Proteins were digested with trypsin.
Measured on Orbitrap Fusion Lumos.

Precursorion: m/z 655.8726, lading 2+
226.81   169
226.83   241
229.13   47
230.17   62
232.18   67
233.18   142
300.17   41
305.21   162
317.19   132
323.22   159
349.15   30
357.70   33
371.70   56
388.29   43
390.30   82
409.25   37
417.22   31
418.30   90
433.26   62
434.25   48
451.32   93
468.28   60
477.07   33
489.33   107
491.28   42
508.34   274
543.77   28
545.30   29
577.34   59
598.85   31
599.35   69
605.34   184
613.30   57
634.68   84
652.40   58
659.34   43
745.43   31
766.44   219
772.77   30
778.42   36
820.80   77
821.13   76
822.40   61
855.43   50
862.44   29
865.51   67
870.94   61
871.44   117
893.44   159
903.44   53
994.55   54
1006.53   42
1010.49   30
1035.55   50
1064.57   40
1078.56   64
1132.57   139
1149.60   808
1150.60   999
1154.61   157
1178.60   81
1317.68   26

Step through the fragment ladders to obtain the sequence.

The precursor has m/z 655.8726 and charge 2+, which gives a neutral mass of 1309.731 Da.

Reading the y ions from the C-terminus, with water plus a proton (19.018) as the start:
y(n) 317.19: +298.17 = a stretch of undetermined residues
y(n) 545.30: +228.11 = a gap (could be D + L/I, or E + V, or M + P, in either order)
y(n) 659.34: +114.04 = N
y(n) 822.40: +163.06 = Y
y(n) 893.44: +71.04 = A
The last y ion falls 417.30 short of MH+, which corresponds to L/I with the terminal +304.21

The b ladder begins at 1.007 (a proton) and is read from the N-terminus:
b1 418.30: +417.29 = L/I with the terminal +304.21
b2 489.33: +71.03 = A
b3 652.40: +163.07 = Y
b4 766.44: +114.04 = N
b5 865.51: +99.07 = V
b6 994.55: +129.04 = E
From: last b ion; to: whole peptide (MH+ - H2O); difference: 298.18 = a stretch of undetermined residues

Combined: [+304.2071]-LAYNVE[gap 298.17]. These steps give only the mass of each gap. L is written for L/I.

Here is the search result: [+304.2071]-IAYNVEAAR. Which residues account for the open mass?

298.17 = AAR (calculated 298.175)
Its calculated mass is 1309.731 Da, and the precursor gives 1309.731.

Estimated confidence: almost certain
What each peak is:
* 766.44 = b4
* 305.21 = intact tag
* 893.44 = y8
* 317.19 = y3
* 489.33 = b2
* 418.30 = b1
* 390.30 = a1
* 865.51 = b5
* 822.40 = y7
* 652.40 = b3
* 994.55 = b6
* 229.13 = y2-NH3
* 659.34 = y6
* 300.17 = y3-NH3
* 545.30 = y5